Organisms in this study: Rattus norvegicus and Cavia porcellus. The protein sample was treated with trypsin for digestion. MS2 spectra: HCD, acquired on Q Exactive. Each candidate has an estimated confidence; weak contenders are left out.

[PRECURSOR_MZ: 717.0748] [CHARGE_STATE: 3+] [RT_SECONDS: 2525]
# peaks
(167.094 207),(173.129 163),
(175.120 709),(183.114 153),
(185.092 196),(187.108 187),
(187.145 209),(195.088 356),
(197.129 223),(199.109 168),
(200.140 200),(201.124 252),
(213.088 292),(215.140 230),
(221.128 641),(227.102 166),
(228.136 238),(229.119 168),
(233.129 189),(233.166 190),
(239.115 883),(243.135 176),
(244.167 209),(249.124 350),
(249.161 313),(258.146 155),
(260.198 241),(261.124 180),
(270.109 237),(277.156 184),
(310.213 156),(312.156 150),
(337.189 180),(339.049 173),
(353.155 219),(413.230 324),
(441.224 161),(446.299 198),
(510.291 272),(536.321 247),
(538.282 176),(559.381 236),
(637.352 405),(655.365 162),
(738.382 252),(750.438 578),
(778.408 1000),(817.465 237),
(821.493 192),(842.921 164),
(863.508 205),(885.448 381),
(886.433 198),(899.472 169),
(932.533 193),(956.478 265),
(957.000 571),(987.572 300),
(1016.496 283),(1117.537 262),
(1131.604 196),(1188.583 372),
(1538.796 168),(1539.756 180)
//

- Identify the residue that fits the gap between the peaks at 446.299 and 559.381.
  The observed gap, 113.082, agrees with the residue mass of leucine or isoleucine (L/I), 113.084.

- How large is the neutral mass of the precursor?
  First m/z − 1.00728, then × 3: 2148.203 Da.

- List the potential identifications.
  {"GVFHPVIISPDGIEELSVIK": "very strong, 99%"}

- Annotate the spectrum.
  * 215.140 = y4-NH3 2+
* 260.198 = y2
* 413.230 = a4
* 441.224 = b4
* 446.299 = y4
* 538.282 = b5
* 559.381 = y5
* 637.352 = b6
* 750.438 = b7
* 817.465 = y7
* 863.508 = b8
* 932.533 = b9-H2O
* 987.572 = y9

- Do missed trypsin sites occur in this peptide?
  Missed sites: 0.

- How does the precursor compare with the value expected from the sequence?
  We calculate m/z 717.0683, so the error is +9.1 ppm.

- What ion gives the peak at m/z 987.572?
  The peak at m/z 987.572 is y9: the last 9 residues (GIEELSVIK), charge 1+.

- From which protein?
  Aldehyde oxidase 1 (AOX1, H9TB17, Cavia porcellus), residues 277 to 296.